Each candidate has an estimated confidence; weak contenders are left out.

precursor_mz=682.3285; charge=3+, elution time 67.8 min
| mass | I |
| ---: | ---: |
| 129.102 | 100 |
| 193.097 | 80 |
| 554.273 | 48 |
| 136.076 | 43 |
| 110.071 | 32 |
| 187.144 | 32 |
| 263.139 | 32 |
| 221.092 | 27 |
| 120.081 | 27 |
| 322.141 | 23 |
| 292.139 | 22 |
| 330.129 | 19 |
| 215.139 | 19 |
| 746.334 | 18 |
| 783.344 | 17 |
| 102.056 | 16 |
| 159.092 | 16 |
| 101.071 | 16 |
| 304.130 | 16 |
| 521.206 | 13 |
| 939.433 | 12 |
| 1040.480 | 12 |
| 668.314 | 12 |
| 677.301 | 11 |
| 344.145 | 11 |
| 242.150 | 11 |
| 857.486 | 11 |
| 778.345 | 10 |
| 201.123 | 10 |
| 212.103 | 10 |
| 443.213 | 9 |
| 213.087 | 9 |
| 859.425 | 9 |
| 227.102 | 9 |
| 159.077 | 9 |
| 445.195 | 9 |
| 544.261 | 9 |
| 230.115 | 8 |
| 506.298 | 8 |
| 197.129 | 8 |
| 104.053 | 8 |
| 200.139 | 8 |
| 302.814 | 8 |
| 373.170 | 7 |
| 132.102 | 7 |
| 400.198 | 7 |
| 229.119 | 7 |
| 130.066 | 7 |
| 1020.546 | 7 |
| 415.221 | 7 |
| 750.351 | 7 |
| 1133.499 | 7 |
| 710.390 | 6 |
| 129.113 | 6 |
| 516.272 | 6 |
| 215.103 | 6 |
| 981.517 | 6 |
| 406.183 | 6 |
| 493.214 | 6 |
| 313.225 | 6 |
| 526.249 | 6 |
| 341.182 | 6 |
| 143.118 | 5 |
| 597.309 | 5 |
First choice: GYTLDDVIQTGVDNPGHPF, probability 0.99
Molecular formula: C91H133N23O31 | Monoisotopic mass: 2043.9538 Da | Precursor error: +4.8 ppm | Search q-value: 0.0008 | Neutral mass: 2043.964 Da | Order not fixed by the main ion series: G1-Y2, L4-Q9, G11-V12, P15-G16, P18-F19
What each peak is:
- 101.071: immonium Q
- 110.071: immonium H
- 120.081: immonium F
- 136.076: immonium Y
- 159.077: int TG
- 187.144: int TL-CO
- 193.097: a2
- 197.129: int TL-H2O
- 201.123: int LD-CO
- 212.103: int NP
- 215.103: int DV
- 215.139: int TL
- 221.092: b2
- 229.119: int LD
- 230.115: int QT
- 242.150: int IQ
- 263.139: y2
- 292.139: int PGH
- 304.130: b3-H2O
- 322.141: b3
- 330.129: int DDV
- 344.145: int LDD
- 373.170: int TGVD
- 400.198: y3
- 406.183: int NPGH
- 443.213: int LDDV
- 445.195: int TLDD
- 554.273: y5
- 668.314: y6
- 746.334: b7-H2O
- 783.344: y7
- 859.425: b8-H2O
- 939.433: y9
- 1040.480: y10

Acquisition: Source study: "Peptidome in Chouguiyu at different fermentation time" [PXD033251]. Sample: Siniperca chuatsi. Sample details: material: fermented fish (Chouguiyu); treatment: spontaneous fermentation; time: 8 days fermentation; extract: peptide extract (0.01 M HCl, ethanol deproteinised). The peptides were measured without protease digestion. The instrument in this experiment was Q Exactive HF; ions were fragmented by HCD.